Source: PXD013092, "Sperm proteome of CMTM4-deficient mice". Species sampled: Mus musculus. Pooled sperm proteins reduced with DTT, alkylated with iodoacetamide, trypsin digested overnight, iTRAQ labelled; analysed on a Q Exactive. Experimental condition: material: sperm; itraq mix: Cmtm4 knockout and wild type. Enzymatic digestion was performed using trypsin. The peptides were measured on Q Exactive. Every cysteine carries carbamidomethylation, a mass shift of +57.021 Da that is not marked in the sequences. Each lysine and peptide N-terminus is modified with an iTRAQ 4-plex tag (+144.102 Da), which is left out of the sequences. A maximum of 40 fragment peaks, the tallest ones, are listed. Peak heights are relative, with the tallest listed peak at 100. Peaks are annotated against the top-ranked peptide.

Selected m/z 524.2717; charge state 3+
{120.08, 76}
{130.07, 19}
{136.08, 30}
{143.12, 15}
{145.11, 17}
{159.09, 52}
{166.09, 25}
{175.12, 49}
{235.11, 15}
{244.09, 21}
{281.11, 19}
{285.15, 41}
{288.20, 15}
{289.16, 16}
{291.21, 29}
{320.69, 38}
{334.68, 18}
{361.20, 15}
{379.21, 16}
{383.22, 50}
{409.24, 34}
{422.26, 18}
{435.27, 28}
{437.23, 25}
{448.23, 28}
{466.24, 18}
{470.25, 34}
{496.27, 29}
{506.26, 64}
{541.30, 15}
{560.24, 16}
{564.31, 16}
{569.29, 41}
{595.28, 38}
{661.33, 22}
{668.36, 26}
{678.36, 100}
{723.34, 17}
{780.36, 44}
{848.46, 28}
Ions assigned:
678.36 → y5
120.08 → Imm-F
175.12 → y1
780.36 → b6
595.28 → b4
448.23 → b3-H2O
435.27 → y3
848.46 → y7
661.33 → y5-NH3
244.09 → int NE
466.24 → b3
723.34 → b5
145.11 → cleaved tag
379.21 → b2
564.31 → y4
288.20 → y2
235.11 → int FS
361.20 → b2-H2O
Call: SFSEQGINEFLR
Estimated probability: 0.99
Alternative assignments: none found
PTMs: only the fixed ones | Elemental formula: C67[13C]3H107N18[15N]O22 | Explained intensity: 46% | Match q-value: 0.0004 | From protein: Protein disulfide-isomerase A6 (Pdia6, Q922R8) | Position in protein: 375-386 | Precursor neutral mass: 1569.793 Da | Specificity: one end was not made by the enzyme | Order not shown by the fragments: S1-F2